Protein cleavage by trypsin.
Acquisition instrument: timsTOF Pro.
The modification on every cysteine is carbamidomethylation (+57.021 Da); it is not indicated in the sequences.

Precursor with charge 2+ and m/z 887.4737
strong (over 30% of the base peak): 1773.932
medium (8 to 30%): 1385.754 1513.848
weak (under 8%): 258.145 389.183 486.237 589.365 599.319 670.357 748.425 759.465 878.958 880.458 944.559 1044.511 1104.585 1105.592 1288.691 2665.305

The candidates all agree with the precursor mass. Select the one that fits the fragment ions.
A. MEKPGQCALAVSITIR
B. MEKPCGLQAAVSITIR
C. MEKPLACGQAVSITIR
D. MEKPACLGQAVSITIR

(C)

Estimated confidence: 0.99
Identified fragments:
int AVS: 258.15
b3: 389.18
b4: 486.24
y5: 589.37
b5: 599.32
b6: 670.36
y14-H2O²⁺: 748.43
y7: 759.47
parent-NH3²⁺: 878.96
y9: 944.56
y10: 1104.59
y10 iso1: 1105.59
y12: 1288.69
y13: 1385.75
y14: 1513.85
parent: 1773.93